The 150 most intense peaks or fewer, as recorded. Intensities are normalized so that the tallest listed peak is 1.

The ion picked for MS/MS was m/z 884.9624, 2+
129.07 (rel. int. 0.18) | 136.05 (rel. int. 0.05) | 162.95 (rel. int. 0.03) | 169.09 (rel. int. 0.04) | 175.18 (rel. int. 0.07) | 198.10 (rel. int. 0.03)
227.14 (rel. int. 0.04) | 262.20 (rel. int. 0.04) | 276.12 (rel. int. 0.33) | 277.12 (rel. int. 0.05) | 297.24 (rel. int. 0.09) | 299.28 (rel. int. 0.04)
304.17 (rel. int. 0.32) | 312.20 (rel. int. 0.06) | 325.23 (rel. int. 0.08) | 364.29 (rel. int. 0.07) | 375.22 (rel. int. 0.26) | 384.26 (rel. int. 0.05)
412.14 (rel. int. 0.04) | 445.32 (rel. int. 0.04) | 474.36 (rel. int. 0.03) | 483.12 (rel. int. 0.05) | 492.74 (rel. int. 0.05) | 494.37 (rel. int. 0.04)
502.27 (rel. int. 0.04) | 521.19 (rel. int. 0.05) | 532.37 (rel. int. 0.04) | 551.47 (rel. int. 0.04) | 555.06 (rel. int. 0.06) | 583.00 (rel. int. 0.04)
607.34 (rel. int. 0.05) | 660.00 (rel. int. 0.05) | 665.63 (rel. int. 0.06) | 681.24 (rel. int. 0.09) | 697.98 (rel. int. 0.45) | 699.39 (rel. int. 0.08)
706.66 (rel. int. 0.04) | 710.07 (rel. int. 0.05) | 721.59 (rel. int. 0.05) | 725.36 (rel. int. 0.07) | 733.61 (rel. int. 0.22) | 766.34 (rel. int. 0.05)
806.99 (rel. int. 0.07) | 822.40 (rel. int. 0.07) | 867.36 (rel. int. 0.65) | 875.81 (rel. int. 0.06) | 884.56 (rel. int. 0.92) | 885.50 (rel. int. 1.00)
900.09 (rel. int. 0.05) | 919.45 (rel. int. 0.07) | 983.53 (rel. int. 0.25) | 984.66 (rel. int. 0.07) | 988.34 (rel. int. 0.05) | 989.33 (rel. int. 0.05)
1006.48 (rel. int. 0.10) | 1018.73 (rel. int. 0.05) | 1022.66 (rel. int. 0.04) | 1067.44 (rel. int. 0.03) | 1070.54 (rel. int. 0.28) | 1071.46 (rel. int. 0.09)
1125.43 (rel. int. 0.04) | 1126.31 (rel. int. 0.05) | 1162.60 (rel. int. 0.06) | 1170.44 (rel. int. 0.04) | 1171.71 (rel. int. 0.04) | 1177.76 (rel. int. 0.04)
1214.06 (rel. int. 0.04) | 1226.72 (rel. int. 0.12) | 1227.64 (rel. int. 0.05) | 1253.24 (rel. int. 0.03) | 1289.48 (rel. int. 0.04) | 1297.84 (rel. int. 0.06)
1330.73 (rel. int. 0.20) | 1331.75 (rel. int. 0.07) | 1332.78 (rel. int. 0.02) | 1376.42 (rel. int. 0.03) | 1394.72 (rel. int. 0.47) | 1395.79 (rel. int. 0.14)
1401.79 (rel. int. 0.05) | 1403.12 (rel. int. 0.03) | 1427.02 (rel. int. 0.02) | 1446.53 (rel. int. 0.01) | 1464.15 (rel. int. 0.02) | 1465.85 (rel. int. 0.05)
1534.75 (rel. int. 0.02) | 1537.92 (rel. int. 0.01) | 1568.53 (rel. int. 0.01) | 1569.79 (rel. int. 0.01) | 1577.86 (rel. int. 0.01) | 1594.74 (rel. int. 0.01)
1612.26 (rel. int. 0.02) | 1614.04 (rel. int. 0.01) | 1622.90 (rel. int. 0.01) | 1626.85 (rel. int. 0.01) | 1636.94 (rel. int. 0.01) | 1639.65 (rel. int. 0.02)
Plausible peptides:
#1 (cam)-VFAPAGVSPTVM(ox)NLHR | 0.80
Precursor neutral mass: 1767.910 Da
Peak labels: [(175.18, "y1"), (312.20, "y2"), (983.53, "y8"), (1070.54, "y9"), (1226.72, "y11"), (1297.84, "y12"), (1394.72, "y13"), (697.98, "y13++"), (1465.85, "y14"), (733.61, "y14++"), (806.99, "y15++"), (304.17, "b2"), (375.22, "b3"), (699.39, "b7"), (681.24, "b7-H2O"), (1577.86, "b15-NH3"), (129.07, "a1"), (276.12, "a2"), (875.81, "precursor-H2O++"), (1071.46, "y9 iso1"), (1227.64, "y11 iso1"), (1395.79, "y13 iso1")]

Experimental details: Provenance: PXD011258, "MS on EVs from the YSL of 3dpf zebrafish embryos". Taxon: Danio rerio. Sample details: material: extracellular vesicles. The protease here was trypsin. For these measurements the instrument was LTQ Orbitrap and fragmentation was done by HCD. Fragments were measured at unit resolution, so match them within 0.5 m/z.